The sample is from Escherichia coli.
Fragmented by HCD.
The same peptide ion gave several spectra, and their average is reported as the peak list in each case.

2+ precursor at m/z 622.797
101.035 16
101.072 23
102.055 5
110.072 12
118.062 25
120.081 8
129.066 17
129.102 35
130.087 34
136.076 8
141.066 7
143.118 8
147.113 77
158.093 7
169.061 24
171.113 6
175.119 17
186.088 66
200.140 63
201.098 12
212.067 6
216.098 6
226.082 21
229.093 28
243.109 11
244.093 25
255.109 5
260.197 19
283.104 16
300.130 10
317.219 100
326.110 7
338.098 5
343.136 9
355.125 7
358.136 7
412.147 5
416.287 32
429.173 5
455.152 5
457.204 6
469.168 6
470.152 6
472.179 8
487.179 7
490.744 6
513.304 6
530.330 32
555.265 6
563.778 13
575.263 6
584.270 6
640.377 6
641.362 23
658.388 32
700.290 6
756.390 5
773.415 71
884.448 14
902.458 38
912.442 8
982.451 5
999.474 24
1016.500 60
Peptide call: (+43.01)-GQNEDQNVGIK (99%)
Explained intensity: 69%; Organism: Escherichia coli; Order not shown by the fragments: none
What each peak is:
y1: 147.113
y2: 260.197
y3: 317.219
y4: 416.287
y5: 530.330
y6: 658.388
y7: 773.415
y8: 902.458
y9: 1016.500
b1: 101.035
b2: 229.093
b3: 343.136
b4: 472.179
y1-H2O: 129.102
y1-NH3: 130.087
y5-NH3: 513.304
y6-NH3: 641.362
y7-NH3: 756.390
y8-H2O: 884.448
y9-NH3: 999.474
y10-H2O²⁺: 563.778
b2-NH3: 212.067
b3-NH3: 326.110
b4-NH3: 455.152
a2: 201.098
int(GI-CO): 143.118
int(GI): 171.113
int(NE-CO): 216.098
int(NE-H2O): 226.082
int(QN): 243.109
int(NE): 244.093
int(DQN): 358.136
int(DQNV): 457.204
int(QNED): 487.179
immonium Q: 101.072
immonium E: 102.055